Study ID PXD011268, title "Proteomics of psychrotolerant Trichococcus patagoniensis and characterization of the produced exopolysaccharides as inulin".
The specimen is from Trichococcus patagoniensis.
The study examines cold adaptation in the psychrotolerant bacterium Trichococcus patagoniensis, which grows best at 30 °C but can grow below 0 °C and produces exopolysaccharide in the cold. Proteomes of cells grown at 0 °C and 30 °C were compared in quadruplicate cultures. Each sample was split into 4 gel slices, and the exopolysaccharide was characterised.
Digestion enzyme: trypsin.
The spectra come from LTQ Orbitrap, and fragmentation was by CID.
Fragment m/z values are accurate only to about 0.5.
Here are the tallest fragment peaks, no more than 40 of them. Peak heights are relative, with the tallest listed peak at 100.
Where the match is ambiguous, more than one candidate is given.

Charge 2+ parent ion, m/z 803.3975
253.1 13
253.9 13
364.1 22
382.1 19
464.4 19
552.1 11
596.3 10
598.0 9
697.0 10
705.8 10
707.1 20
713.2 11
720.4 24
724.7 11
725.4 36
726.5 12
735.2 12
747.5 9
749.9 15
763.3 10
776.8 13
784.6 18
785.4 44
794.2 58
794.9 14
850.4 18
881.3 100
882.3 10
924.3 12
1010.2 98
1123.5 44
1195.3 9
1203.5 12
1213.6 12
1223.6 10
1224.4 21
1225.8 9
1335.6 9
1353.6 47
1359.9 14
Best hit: DHETLEPVEYFVK - 99%
Modifications: none | Calculated monoisotopic mass: 1604.7722 Da | Mass error: +5.1 ppm | Bond coverage: 7 of 12 | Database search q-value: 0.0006 | Protein's organism: Trichococcus patagoniensis | Measured neutral mass: 1604.780 Da
Peak identities:
253.1 b2
364.1 b3-H2O
382.1 b3
596.3 b5
707.1 b6-H2O
725.4 b6
726.5 b6 M+1
784.6 y6
794.2 precursor-H2O^2+
881.3 y7
882.3 y7 M+1
1010.2 y8
1123.5 y9
1213.6 b10
1224.4 y10
1335.6 y11-H2O
1353.6 y11